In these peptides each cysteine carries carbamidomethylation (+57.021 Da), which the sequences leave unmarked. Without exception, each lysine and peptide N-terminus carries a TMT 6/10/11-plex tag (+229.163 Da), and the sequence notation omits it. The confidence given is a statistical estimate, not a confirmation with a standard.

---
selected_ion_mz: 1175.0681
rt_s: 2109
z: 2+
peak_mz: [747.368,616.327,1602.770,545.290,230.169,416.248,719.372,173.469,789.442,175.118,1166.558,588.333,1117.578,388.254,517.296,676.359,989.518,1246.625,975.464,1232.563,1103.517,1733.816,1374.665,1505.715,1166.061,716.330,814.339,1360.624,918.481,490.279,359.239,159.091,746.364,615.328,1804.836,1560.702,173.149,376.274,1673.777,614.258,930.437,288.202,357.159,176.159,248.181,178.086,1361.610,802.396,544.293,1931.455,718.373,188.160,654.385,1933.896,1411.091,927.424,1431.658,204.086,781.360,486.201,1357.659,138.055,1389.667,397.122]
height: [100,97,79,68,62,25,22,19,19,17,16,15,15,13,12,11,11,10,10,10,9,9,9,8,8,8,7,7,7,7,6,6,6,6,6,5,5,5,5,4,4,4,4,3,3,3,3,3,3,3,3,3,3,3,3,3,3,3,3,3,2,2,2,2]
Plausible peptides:
1. WEAMPMQEQAELWMALR (0.99)
PTMs: only the fixed ones
Molecular formula: C102[13C]4H162N25[15N]O28S3
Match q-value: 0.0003
Source protein: Cytochrome c oxidase polypeptide V (CTHT_0001220, G0RZ05)
Protein positions: 40-56
Observed mass: 2348.122 Da
Residues the ladder does not order: none
Peak assignments: {"159.091": "imm W", "175.118": "y1+", "230.169": "whole tag", "288.202": "y2+", "357.159": "PMQ internal", "359.239": "y3+", "388.254": "a1+", "416.248": "b1+", "486.201": "PMQE internal", "490.279": "y4+", "517.296": "a2+", "545.290": "b2+", "588.333": "a3+", "614.258": "PMQEQ internal", "616.327": "b3+", "676.359": "y5+", "719.372": "a4+", "747.368": "b4+", "789.442": "y6+", "918.481": "y7+", "975.464": "b6+", "989.518": "y8+", "1103.517": "b7+", "1117.578": "y9+", "1166.061": "precursor-H2O++", "1166.558": "precursor-NH3++", "1232.563": "b8+", "1246.625": "y10+", "1357.659": "y11-NH3+", "1360.624": "b9+", "1374.665": "y11+", "1431.658": "b10+", "1505.715": "y12+", "1560.702": "b11+", "1602.770": "y13+", "1673.777": "b12+", "1733.816": "y14+", "1804.836": "y15+", "1933.896": "y16+"}

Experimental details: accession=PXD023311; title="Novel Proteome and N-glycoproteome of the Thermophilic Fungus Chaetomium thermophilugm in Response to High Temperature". The sample was sourced from Thermochaetoides thermophila. Proteolysis was carried out with trypsin. Recorded with HCD fragmentation (instrument: Q Exactive Plus).